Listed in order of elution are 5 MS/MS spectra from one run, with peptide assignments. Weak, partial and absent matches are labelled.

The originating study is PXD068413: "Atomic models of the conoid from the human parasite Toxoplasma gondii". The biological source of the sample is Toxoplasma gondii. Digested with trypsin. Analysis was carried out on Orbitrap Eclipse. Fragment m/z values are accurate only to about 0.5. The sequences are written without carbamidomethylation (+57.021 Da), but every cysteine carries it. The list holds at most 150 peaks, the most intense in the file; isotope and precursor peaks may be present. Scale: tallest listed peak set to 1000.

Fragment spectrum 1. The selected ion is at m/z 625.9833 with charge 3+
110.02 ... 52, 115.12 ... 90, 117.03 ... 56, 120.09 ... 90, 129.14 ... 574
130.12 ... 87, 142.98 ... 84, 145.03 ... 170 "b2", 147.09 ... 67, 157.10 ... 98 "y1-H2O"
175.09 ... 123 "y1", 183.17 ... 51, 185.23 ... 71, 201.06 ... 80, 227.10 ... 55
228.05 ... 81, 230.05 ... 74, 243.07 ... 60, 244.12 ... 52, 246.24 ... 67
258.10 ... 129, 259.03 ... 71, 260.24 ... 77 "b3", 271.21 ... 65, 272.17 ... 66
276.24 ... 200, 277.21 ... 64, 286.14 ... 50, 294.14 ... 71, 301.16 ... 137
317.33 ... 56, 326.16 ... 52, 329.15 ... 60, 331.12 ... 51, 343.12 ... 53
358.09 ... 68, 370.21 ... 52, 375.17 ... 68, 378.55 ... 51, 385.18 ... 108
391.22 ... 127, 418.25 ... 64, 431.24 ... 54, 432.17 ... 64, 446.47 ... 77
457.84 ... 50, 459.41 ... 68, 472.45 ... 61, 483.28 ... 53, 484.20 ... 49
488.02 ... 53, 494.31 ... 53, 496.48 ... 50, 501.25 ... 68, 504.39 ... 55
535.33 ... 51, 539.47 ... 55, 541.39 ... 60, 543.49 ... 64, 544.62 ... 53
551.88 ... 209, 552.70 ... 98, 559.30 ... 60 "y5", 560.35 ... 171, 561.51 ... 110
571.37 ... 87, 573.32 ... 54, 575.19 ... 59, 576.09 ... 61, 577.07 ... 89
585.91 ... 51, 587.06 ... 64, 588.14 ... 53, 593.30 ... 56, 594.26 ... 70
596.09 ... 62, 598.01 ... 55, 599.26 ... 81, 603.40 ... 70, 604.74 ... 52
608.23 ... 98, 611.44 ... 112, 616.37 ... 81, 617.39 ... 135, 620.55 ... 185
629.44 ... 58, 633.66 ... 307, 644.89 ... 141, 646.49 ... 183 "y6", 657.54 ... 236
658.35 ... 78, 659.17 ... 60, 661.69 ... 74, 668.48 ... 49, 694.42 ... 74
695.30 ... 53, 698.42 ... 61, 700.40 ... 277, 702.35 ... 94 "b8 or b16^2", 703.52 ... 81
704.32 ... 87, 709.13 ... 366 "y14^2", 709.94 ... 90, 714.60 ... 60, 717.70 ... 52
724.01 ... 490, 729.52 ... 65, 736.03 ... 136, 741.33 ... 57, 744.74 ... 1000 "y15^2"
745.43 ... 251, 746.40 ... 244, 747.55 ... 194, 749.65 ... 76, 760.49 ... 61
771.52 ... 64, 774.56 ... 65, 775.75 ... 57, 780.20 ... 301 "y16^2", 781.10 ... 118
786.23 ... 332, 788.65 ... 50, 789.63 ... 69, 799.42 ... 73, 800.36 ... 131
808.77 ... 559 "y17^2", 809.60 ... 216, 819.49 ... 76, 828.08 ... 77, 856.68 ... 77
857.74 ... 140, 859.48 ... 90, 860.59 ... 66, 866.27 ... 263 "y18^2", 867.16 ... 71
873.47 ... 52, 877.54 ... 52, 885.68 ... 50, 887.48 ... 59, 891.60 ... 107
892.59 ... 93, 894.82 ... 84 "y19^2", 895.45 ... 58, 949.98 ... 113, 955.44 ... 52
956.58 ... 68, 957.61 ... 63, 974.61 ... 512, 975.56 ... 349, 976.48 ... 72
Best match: SGDGAASRPGSGTQSSALLR as its M+1 isotope (0.98)
Cleavages seen: 9 of 19; Protein's organism: Toxoplasma gondii

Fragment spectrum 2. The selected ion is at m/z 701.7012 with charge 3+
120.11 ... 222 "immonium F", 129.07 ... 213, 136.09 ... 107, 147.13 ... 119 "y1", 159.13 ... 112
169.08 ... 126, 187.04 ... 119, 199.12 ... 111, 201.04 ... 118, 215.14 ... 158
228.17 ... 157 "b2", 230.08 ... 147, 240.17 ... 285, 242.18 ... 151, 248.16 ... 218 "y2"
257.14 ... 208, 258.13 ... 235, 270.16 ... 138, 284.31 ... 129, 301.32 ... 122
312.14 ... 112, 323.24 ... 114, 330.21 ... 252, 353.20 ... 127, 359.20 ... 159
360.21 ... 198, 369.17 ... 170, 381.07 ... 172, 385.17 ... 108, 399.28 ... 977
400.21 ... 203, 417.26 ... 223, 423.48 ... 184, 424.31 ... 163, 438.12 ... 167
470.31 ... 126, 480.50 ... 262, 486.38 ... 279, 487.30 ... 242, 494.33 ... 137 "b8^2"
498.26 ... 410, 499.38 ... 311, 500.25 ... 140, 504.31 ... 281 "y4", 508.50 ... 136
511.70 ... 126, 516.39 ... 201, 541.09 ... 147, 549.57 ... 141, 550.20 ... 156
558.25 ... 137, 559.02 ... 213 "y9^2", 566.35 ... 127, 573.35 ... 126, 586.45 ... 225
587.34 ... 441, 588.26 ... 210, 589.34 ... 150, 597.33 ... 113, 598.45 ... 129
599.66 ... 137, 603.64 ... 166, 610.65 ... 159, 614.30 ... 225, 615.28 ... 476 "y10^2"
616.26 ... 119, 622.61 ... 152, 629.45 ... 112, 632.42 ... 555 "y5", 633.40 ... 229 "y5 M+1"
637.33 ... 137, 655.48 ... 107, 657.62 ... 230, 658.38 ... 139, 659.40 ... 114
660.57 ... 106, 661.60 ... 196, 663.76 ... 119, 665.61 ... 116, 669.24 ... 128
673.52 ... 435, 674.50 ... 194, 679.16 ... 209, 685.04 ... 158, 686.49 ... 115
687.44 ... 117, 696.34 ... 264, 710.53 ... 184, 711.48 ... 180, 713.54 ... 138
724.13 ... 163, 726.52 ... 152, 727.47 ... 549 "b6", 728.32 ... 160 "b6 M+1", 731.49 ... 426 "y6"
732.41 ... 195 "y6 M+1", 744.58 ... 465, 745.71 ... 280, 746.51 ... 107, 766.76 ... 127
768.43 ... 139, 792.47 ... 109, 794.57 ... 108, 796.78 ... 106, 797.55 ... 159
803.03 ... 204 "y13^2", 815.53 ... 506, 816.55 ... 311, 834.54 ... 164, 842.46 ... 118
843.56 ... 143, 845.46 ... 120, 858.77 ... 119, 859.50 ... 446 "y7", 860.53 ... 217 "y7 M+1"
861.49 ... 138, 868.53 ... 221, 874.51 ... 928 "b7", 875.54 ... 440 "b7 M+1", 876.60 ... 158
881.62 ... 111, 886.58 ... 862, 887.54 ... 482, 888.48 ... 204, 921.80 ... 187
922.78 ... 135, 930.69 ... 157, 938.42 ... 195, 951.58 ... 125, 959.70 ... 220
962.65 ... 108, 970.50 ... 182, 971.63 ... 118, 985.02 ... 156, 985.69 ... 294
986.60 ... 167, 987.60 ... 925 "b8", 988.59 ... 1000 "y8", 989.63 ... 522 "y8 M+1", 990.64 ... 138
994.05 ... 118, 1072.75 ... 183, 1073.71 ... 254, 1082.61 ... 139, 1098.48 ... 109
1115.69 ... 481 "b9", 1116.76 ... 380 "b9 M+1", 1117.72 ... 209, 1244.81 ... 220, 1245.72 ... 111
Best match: VQDRLDFLQQ(deam)QVQQQTK (0.70) / VQDRLDFLQQQ(deam)VQQQTK (0.20)
Positional isomers that this scan does not fully resolve.
Protein's organism: Toxoplasma gondii

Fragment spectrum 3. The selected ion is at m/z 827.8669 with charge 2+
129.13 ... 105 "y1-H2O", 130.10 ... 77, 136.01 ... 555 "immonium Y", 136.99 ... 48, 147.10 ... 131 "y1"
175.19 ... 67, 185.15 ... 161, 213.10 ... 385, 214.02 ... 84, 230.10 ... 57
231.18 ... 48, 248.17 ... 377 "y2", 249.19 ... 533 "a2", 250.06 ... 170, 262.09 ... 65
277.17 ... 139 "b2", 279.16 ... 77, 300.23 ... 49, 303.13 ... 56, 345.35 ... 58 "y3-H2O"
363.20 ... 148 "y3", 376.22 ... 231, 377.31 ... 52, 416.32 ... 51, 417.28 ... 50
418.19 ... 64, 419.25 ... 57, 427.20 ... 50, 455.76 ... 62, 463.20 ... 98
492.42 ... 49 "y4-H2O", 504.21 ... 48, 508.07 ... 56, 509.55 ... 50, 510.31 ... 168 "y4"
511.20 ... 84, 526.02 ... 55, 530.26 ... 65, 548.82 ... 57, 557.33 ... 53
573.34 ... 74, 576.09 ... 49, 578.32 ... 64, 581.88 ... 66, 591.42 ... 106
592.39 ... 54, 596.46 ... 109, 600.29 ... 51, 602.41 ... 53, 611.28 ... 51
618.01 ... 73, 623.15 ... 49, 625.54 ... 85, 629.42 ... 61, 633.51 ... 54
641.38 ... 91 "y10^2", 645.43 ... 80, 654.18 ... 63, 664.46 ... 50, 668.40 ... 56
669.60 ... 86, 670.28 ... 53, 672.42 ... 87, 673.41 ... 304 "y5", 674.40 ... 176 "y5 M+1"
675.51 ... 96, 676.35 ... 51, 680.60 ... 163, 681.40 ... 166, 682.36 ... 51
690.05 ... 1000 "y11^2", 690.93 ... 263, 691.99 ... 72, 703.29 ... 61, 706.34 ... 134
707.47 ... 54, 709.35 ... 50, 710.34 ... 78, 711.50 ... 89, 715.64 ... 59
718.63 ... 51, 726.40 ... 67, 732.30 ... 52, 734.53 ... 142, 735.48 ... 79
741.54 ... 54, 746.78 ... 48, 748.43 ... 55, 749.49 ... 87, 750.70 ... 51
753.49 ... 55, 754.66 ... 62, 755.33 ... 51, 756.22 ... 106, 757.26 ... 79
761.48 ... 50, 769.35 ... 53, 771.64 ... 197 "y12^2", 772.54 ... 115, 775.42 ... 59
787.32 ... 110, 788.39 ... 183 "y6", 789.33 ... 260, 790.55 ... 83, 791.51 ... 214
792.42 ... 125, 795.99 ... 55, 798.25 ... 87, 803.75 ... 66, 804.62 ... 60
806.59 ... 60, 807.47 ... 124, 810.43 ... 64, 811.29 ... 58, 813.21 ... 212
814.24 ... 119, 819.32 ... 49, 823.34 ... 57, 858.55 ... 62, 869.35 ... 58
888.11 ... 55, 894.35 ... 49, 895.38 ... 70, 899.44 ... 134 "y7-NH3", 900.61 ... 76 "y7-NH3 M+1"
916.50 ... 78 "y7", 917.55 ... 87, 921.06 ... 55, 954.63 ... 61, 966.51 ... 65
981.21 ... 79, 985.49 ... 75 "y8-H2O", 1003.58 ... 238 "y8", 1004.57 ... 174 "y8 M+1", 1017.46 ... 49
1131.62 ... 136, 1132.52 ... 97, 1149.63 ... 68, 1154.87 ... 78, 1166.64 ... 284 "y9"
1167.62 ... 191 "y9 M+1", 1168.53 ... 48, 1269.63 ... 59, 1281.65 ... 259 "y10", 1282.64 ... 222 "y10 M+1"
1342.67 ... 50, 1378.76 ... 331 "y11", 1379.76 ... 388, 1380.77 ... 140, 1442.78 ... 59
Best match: LYPDYSQN(deam)YFDTK (0.90) / LYPDYSQ(deam)NYFDTK (0.05)
Positional isomers that this scan does not fully resolve.
Cleavages seen: 12 of 12; Protein's organism: Toxoplasma gondii

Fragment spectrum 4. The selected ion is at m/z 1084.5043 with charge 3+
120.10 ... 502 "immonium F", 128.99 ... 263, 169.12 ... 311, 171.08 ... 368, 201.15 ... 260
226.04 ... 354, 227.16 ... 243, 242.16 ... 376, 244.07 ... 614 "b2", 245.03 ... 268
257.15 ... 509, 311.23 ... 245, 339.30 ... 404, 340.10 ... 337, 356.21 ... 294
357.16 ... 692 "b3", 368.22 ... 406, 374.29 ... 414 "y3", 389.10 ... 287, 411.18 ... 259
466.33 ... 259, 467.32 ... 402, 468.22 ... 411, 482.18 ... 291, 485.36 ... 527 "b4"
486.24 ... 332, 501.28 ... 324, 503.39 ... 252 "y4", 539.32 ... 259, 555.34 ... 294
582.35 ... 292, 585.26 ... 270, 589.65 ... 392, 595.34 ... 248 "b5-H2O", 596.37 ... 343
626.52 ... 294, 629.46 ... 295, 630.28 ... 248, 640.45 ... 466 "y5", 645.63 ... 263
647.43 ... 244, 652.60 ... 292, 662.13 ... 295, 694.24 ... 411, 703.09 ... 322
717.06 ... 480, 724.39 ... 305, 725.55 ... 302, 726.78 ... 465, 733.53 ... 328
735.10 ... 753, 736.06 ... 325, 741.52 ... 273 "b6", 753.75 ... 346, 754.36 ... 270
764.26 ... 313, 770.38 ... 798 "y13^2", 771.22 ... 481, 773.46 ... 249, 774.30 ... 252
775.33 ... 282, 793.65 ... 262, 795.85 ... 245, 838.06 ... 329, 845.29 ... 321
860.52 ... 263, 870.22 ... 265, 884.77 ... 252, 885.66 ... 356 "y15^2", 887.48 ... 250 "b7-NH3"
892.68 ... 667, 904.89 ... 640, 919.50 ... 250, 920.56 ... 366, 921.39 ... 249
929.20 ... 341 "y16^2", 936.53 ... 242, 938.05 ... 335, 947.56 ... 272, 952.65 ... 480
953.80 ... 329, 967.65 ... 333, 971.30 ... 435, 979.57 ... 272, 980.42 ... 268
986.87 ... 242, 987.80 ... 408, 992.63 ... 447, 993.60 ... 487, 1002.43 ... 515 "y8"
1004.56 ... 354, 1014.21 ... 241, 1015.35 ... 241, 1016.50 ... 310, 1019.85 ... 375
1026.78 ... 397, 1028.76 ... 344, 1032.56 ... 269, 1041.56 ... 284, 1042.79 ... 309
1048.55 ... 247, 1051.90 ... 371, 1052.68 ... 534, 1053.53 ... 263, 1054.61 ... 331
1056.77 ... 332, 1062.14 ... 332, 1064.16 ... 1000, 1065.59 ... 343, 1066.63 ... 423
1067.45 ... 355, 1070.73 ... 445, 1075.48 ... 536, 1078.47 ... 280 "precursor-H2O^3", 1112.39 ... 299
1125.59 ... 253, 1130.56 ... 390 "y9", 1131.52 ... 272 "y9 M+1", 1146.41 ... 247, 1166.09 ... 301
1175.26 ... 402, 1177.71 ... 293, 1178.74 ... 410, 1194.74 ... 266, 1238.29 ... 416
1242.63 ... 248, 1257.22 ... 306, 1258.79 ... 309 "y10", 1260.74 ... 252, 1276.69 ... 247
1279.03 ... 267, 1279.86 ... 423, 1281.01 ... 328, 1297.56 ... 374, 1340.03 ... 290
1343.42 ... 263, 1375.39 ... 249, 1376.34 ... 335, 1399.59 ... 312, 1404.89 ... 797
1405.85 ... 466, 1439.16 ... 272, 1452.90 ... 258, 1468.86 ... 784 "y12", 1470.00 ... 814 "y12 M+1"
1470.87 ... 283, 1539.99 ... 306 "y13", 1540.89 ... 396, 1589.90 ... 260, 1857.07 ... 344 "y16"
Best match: QDIQQQYDEFVSTEAPLQQSM(ox)QHELNK as its M+1 isotope (0.98)
Cleavages seen: 14 of 26; Protein's organism: Toxoplasma gondii

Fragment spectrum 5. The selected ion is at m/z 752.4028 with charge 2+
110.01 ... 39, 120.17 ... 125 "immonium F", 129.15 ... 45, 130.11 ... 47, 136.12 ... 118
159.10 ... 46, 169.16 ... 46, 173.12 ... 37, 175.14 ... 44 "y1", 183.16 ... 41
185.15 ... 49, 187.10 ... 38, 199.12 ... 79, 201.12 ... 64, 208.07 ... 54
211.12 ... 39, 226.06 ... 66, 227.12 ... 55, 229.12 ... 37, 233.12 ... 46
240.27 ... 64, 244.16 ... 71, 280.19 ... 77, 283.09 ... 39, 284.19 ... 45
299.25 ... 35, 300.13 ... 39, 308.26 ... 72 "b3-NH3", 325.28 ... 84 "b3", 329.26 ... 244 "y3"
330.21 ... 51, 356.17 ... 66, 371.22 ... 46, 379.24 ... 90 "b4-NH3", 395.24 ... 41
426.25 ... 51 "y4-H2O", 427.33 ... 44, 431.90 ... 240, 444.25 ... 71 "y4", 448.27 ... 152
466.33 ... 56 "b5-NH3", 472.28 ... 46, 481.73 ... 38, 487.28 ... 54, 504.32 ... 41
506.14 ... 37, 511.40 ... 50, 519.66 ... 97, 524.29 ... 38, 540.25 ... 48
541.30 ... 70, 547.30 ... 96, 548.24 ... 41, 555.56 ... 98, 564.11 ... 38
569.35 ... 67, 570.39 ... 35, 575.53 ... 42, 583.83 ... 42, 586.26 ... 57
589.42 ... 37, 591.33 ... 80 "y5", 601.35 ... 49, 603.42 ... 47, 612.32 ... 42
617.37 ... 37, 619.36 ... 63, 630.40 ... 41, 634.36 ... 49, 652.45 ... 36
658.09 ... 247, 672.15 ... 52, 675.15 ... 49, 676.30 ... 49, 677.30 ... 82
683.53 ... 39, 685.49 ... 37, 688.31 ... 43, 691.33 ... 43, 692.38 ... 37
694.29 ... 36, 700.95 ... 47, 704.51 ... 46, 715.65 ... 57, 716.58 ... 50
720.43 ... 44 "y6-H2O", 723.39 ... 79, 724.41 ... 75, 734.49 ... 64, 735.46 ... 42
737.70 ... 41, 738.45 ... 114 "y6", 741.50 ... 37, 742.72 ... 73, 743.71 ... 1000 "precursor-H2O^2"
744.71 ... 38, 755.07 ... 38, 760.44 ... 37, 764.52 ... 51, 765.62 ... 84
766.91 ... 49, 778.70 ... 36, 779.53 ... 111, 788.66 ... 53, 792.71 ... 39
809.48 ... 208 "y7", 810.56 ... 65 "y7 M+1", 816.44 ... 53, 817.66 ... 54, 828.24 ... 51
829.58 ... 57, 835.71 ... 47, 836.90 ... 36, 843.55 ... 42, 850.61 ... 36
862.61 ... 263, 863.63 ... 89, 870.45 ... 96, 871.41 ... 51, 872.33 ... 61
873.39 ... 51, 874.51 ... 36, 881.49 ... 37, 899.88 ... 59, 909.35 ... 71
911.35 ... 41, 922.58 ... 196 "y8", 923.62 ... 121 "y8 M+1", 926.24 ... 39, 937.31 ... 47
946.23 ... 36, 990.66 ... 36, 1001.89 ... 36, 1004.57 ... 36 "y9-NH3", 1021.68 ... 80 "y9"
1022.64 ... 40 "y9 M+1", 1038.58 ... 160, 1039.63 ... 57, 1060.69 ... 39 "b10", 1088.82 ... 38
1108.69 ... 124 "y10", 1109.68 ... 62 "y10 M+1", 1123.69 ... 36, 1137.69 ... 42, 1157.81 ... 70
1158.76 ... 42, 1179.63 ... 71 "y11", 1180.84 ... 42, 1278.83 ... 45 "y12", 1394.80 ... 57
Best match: QPVASVLAFFN(deam)GPR (0.98)
Cleavages seen: 11 of 13; Protein's organism: Toxoplasma gondii